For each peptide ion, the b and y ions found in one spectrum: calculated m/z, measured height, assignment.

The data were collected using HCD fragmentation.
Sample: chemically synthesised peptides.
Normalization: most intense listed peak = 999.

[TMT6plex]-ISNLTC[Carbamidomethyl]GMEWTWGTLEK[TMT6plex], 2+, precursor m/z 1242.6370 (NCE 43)
343.25[739] b1
376.28[889] y1
430.29[500] b2
505.32[400] y2
544.33[999] b3
618.40[310] y3
657.41[450] b4
719.45[170] y4
758.46[330] b5
776.47[420] y5
918.49[170] b6
962.55[280] y6
975.51[350] b7
1063.60[130] y7
1106.55[190] b8
1235.60[260] b9
1249.68[80] y8

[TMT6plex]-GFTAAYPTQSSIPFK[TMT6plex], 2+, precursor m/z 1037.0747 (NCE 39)
287.19[140] b1
376.28[360] y1
434.26[170] b2
523.34[80] y2
535.31[290] b3
606.34[539] b4
620.40[999] y3
677.38[699] b5
733.48[50] y4
820.51[30] y5
840.45[370] b6
907.55[40] y6
1035.60[10] y7
1038.55[20] b8
1166.60[10] b9
1233.70[40] y9
1253.64[10] b10
1340.67[20] b11

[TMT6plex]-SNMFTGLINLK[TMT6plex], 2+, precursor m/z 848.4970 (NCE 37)
317.20[380] b1
376.28[999] y1
431.25[609] b2
489.36[480] y2
562.29[729] b3
603.40[969] y3
709.35[639] b4
716.49[490] y4
810.40[420] b5
829.57[150] y5
867.42[709] b6
886.59[490] y6
980.51[889] b7
987.64[460] y7
1093.59[490] b8
1134.71[280] y8
1207.63[390] b9
1265.75[120] y9
1320.72[180] b10
1379.79[100] y10

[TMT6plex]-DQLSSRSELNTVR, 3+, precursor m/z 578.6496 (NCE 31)
175.12[837] y1
274.19[46] y2
301.68[23] y5^2+
345.20[360] b1
375.24[81] y3
458.76[314] b6^2+
473.26[232] b2
489.28[139] y4
502.27[46] b7^2+
531.29[81] y9^2+
566.79[314] b8^2+
586.34[209] b3
602.36[314] y5
623.34[186] b9^2+
631.35[58] y11^2+
673.37[186] b4
680.36[500] b10^2+
695.38[767] y12^2+
730.88[999] b11^2+
731.40[616] y6
760.40[58] b5
780.41[825] b12^2+
818.44[349] y7

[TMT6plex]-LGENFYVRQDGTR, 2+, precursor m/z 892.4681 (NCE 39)
175.12[340] y1
276.17[20] y2
333.19[999] y3
343.25[490] b1
400.28[100] b2
448.22[30] y4
529.32[160] b3
576.27[100] y5
604.83[80] b8^2+
628.31[60] y10^2+
643.36[240] b4
721.34[20] y12^2+
726.38[190] b10^2+
790.43[250] b5
805.41[100] b12^2+
953.49[210] b6
1052.56[80] b7
1208.66[30] b8
1451.75[110] b10
1609.82[40] b12

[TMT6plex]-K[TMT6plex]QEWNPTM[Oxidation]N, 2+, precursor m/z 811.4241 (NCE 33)
133.06[20] y1
280.10[220] y2
381.14[70] y3
478.20[340] y4
515.81[120] b4^2+
572.83[999] b5^2+
587.43[120] b1
592.24[40] y5
621.36[220] b6^2+
671.88[529] b7^2+
715.49[70] b2
745.40[120] b8^2+
844.53[160] b3
1030.61[120] b4
1144.65[539] b5
1342.75[30] b7